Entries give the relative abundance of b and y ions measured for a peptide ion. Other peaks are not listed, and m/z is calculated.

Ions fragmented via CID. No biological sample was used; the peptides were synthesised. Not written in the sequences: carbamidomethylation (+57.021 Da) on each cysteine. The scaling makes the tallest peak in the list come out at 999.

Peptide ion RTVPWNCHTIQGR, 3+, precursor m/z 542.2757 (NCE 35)
175.119	49	y1+
179.116	6	b3++
180.603	2	y3++
227.642	21	b4++
232.140	99	y2+
237.145	4	y4++
258.156	42	b2+
320.682	58	b5++
356.198	143	y6++
357.224	505	b3+
360.199	215	y3+
377.703	113	b6++
436.214	193	y7++
454.277	135	b4+
457.719	137	b7++
473.283	531	y4+
493.235	141	y8++
526.248	274	b8++
574.331	999	y5+
576.772	233	b9++
586.275	33	y9++
633.314	73	b10++
640.357	314	b5+
684.336	98	y11++
697.343	148	b11++
711.390	484	y6+
734.859	70	y12++
754.399	423	b6+
871.420	160	y7+
914.430	294	b7+
985.463	53	y8+
1051.489	12	b8+
1152.537	1	b9+
1171.542	6	y9+
1265.621	1	b10+
1268.595	18	y10+

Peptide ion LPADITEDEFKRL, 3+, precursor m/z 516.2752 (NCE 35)
208.653	1	y3++
211.144	71	b2+
282.181	95	b3+
282.187	95	y4++
288.203	22	y2+
346.708	50	y5++
397.208	48	b4+
404.222	167	y6++
416.298	25	y3+
468.743	18	y7++
510.292	5	b5+
519.267	17	y8++
563.366	34	y4+
575.809	135	y9++
611.340	7	b6+
630.311	2	b11++
633.322	256	y10++
668.841	999	y11++
692.409	28	y5+
708.362	27	b12++
717.367	980	y12++
740.383	27	b7+
807.436	26	y6+
855.409	31	b8+
936.479	11	y7+
984.452	17	b9+
1037.526	13	y8+
1131.520	1	b10+
1150.610	4	y9+
1259.615	1	b11+
1265.637	1	y10+

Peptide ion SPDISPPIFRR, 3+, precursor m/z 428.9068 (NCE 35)
166.114	2	y2++
175.119	31	y1+
185.092	149	b2+
239.648	3	y3++
296.190	2	y4++
300.119	159	b3+
331.220	6	y2+
344.716	28	y5++
393.243	244	y6++
413.203	131	b4+
436.759	544	y7++
478.288	18	y3+
493.301	386	y8++
500.235	33	b5+
550.814	999	y9++
555.801	20	b10++
591.373	13	y4+
597.288	3	b6+
599.341	78	y10++
688.425	20	y5+
694.341	1	b7+
785.478	1	y6+
807.425	1	b8+
872.510	1	y7+

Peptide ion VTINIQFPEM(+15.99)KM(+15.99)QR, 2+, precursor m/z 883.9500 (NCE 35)
303.178	15	y2+
314.207	7	b3+
428.250	90	b4+
450.213	64	y3+
476.223	28	y7++
541.334	109	b5+
549.757	30	y8++
578.308	62	y4+
613.786	31	y9++
659.347	29	b11++
669.393	99	b6+
670.328	195	y10++
725.343	125	y5+
727.350	296	y11++
783.892	244	y12++
816.461	181	b7+
834.416	179	y13++
854.386	77	y6+
951.439	999	y7+
1042.557	41	b9+
1098.507	583	y8+
1189.592	30	b10+
1226.566	427	y9+
1317.687	11	b11+
1339.650	77	y10+
1453.693	60	y11+
1464.723	17	b12+
1566.777	7	y12+
1592.781	151	b13+

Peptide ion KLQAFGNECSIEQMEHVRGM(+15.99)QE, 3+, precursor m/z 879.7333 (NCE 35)
276.119	24	y2+
294.679	5	b5++
323.190	6	b6++
368.176	2	y6++
370.245	57	b3+
380.211	6	b7++
423.154	34	y3+
436.706	66	y7++
441.282	89	b4+
444.732	28	b8++
480.176	37	y4+
501.227	48	y8++
566.747	44	y9++
568.264	17	b10++
588.350	167	b5+
624.806	28	b11++
630.777	84	y10++
636.277	350	y5+
645.372	49	b6+
689.327	35	b12++
695.298	95	y11++
735.345	299	y6+
751.840	47	y12++
753.356	46	b13++
759.415	50	b7+
795.356	99	y13++
818.877	81	b14++
872.404	133	y7+
875.371	2	y14++
883.398	9	b15++
888.457	64	b8+
939.893	125	y15++
951.927	388	b16++
996.914	89	y16++
1001.447	610	y8+
1001.461	610	b17++
1025.425	817	y17++
1048.488	60	b9+
1079.512	372	b18++
1098.959	768	y18++
1108.023	86	b19++
1132.487	191	y9+
1134.478	999	y19++
1135.520	455	b10+
1181.541	232	b20++
1198.507	377	y20++
1245.570	48	b21++
1248.604	110	b11+
1255.049	518	y21++
1260.546	145	y10+
1377.647	114	b12+
1389.589	110	y11+
1502.673	11	y12+
1505.705	37	b13+
1589.705	22	y13+
1636.746	17	b14+
1749.735	19	y14+
1765.788	54	b15+
1878.778	3	y15+
1902.847	1	b16+

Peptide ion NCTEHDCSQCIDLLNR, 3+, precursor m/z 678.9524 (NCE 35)
258.169	53	y4++
275.081	60	b2+
289.162	148	y2+
315.682	21	y5++
321.619	6	b5++
372.224	28	y6++
376.129	46	b3+
379.132	6	b6++
402.246	249	y3+
452.239	114	y7++
459.147	64	b7++
502.663	37	b8++
505.171	28	b4+
515.330	248	y4+
516.269	144	y8++
559.785	26	y9++
566.693	197	b9++
630.357	999	y5+
639.800	72	y10++
642.230	295	b5+
646.708	915	b10++
697.314	32	y11++
703.250	301	b11++
743.441	580	y6+
757.257	50	b6+
760.764	264	b12++
765.843	32	y12++
817.306	213	b13++
873.848	166	b14++
880.888	388	y14++
903.472	349	y7+
917.288	75	b7+
930.869	69	b15++
1004.320	84	b8+
1031.530	15	y8+
1118.562	14	y9+
1132.378	105	b9+
1292.409	7	b10+

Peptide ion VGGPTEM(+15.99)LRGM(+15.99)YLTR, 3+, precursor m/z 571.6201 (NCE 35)
175.119	2	y1+
195.129	1	y3++
214.119	16	b3+
276.167	4	y2+
311.171	2	b4+
350.178	3	y5++
389.251	5	y3+
412.219	4	b5+
456.740	57	y7++
479.245	37	b9++
507.755	12	b10++
541.262	15	b6+
552.314	18	y4+
581.273	2	b11++
586.799	118	y9++
651.321	101	y10++
688.297	9	b7+
699.349	5	y5+
701.844	96	y11++
750.371	213	y12++
756.371	30	y6+
769.871	14	b14++
778.882	431	y13++
801.381	10	b8+
807.392	999	y14++
912.472	1	y7+
957.482	1	b9+
1014.504	3	b10+
1161.539	1	b11+

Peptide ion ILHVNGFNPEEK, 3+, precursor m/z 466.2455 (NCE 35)
147.113	9	y1+
203.103	1	y3++
227.175	44	b2+
251.629	295	y4++
276.155	76	y2+
289.176	15	b5++
308.650	185	y5++
317.687	6	b6++
364.234	38	b3+
382.185	356	y6++
391.221	234	b7++
405.198	23	y3+
410.695	20	y7++
448.243	580	b8++
463.303	1	b4+
502.251	999	y4+
517.251	19	y9++
561.291	60	b10++
577.346	137	b5+
585.781	85	y10++
616.294	823	y5+
625.812	42	b11++
634.367	143	b6+
642.323	132	y11++
763.362	23	y6+
781.436	143	b7+
820.384	16	y7+
895.478	82	b8+
934.427	2	y8+
992.531	1	b9+
1033.495	1	y9+
1121.574	1	b10+

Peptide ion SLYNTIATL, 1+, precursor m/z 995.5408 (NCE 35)
304.187	2	y3+
364.187	11	b3+
417.271	14	y4+
478.230	37	b4+
518.318	62	y5+
579.277	188	b5+
632.361	100	y6+
692.361	755	b6+
763.398	457	b7+
795.425	124	y7+
864.446	999	b8+
908.509	1	y8+

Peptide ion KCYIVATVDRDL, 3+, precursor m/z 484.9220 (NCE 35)
145.070	1	b2++
202.119	4	y3++
247.129	11	y2+
283.144	14	b4++
289.133	9	b2+
309.166	76	y5++
332.678	68	b5++
359.690	197	y6++
368.197	95	b6++
395.209	189	y7++
403.230	58	y3+
418.720	388	b7++
452.196	55	b3+
468.255	474	b8++
501.285	8	y9++
518.257	749	y4+
525.768	44	b9++
565.280	254	b4+
582.817	16	y10++
617.325	191	y5+
661.332	999	b11++
664.349	251	b5+
718.373	123	y6+
735.386	114	b6+
789.410	49	y7+
836.433	105	b7+
888.479	1	y8+

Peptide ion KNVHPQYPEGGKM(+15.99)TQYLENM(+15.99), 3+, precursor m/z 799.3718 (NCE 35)
240.140	1	b4++
243.145	3	b2+
280.096	103	y2+
342.214	13	b3+
352.696	2	b6++
409.139	40	y3+
434.227	48	b7++
479.272	187	b4+
482.754	11	b8++
522.223	67	y4+
547.275	59	b9++
575.786	14	b10++
595.265	6	y9++
604.296	6	b11++
623.776	1	y10++
652.286	22	y11++
668.344	56	b12++
685.286	117	y5+
704.384	43	b6+
716.808	39	y12++
741.862	46	b13++
765.334	180	y13++
792.385	15	b14++
813.345	8	y6+
846.866	50	y14++
856.415	311	b15++
867.447	152	b7+
910.895	3	y15++
914.392	11	y7+
937.946	337	b16++
959.422	170	y16++
964.500	12	b8+
994.488	725	b17++
1027.951	50	y17++
1059.010	999	b18++
1061.428	24	y8+
1077.485	28	y18++
1093.542	46	b9+
1116.031	562	b19++
1134.507	75	y19++
1150.564	10	b10+
1189.523	6	y9+
1207.585	9	b11+
1246.544	4	y10+
1303.566	18	y11+
1335.680	3	b12+
1432.608	5	y12+
1482.716	1	b13+
1529.661	7	y13+
1874.885	1	b16+

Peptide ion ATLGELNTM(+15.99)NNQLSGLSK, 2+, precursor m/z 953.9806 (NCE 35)
343.198	13	b4+
347.229	56	y3+
404.250	348	y4+
472.240	116	b5+
480.759	3	y9++
491.282	661	y5+
554.277	5	y10++
585.324	180	b6+
604.366	429	y6+
604.801	429	y11++
661.822	31	y12++
699.367	180	b7+
718.364	89	y13++
732.425	188	y7+
800.415	135	b8+
811.396	391	y15++
846.468	280	y8+
867.938	622	y16++
918.462	99	y17++
947.450	13	b9+
960.511	148	y9+
1061.493	140	b10+
1107.546	420	y10+
1175.536	109	b11+
1208.594	699	y11+
1303.595	150	b12+
1322.637	999	y12+
1416.679	276	b13+
1435.721	442	y13+
1503.711	148	b14+
1560.732	31	b15+
1564.764	51	y14+
1621.785	56	y15+
1673.816	274	b16+
1760.848	81	b17+